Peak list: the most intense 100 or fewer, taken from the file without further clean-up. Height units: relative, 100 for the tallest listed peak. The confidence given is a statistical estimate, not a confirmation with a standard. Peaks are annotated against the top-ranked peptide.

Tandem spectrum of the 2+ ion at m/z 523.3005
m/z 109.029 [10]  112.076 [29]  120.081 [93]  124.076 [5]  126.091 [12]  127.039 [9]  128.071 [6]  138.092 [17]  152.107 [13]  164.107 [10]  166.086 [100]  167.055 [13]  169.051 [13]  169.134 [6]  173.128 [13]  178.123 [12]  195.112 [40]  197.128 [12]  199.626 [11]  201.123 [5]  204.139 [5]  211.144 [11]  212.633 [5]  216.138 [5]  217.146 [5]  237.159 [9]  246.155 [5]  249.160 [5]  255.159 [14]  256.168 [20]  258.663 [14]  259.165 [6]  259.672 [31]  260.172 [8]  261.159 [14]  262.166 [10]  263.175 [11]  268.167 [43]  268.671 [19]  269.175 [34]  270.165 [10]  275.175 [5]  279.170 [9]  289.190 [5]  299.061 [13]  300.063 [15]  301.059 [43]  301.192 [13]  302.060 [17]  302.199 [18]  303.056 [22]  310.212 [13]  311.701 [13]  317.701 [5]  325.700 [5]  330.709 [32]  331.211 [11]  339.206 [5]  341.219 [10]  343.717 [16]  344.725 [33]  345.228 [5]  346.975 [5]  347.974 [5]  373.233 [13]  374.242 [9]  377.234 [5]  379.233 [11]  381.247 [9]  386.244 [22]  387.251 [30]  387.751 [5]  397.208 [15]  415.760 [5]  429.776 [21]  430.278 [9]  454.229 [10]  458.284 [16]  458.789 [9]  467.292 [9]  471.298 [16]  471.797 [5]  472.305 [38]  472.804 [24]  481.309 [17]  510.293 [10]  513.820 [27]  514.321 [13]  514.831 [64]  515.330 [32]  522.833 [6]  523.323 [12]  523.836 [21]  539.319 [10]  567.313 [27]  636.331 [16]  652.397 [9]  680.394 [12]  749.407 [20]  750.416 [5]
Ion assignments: 166.086: y1 | 120.081: F immonium | 268.167: int PVA | 567.313: b6 | 397.208: int PVAE | 261.159: y2-H2O | 310.212: b3 | 680.394: b7 | 211.144: b2 | 454.229: int PVAEG | 539.319: a6 | 510.293: b5 | 652.397: a7 | 279.170: y2 | 381.247: b4
Ranking: {"LPVAEGLSLF": "near certain, 99%"}
Modifications: none; Molecular formula: C50H80N10O14; Theoretical neutral mass: 1044.5855 Da; Share of listed intensity explained: 24%; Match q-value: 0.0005; Precursor neutral mass: 1044.586 Da

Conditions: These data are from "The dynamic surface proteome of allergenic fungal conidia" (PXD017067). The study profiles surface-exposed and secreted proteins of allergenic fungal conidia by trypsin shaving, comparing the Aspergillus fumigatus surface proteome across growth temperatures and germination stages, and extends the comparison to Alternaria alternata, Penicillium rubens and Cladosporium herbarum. Digestion enzyme: trypsin. Data were collected on Q Exactive.